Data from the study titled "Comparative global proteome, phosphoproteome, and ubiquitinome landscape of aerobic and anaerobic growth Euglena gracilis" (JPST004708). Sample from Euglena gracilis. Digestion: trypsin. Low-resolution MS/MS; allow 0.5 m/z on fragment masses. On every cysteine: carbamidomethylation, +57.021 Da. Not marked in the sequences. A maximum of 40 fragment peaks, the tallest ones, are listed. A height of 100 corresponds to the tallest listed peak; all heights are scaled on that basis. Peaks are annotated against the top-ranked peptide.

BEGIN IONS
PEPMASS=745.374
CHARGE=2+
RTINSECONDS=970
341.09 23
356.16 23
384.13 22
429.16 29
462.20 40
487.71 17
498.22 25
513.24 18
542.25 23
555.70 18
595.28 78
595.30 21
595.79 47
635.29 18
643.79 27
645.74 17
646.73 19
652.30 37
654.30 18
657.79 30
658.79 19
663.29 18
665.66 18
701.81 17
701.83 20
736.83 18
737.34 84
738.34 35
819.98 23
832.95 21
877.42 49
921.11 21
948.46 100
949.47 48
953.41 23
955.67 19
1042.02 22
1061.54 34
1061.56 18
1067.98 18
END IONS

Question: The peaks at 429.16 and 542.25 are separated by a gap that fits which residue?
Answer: Here the gap is 113.09, a match for leucine or isoleucine (L/I) with its residue mass of 113.08.

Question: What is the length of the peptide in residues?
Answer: Residue count: 14.

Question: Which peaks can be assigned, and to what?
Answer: 462.20 y4; 877.42 y8; 948.46 y9 +A; 1061.54 y10 +L; 595.79 y12(2+) +GA; 652.30 y13(2+) +N; 429.16 b4; 542.25 b5 +L; 341.09 b3-NH3; 595.30 b6-H2O; 737.34 precursor-NH3(2+); 949.47 y9+i

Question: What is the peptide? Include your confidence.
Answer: WNGALASEAKSAER
How sure: high, 99%

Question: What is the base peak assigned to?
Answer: The peak at m/z 948.46 is assigned to y9, which represents the last 9 residues (ASEAKSAER), charge 1+.

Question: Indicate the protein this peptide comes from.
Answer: Chloroplast light-harvesting complex II protein (Lhcbm10, A8HPH1), residues 269 to 282.

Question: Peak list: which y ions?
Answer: y4, y8, y9, y10, y12 and y13.

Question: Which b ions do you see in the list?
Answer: b4 and b5.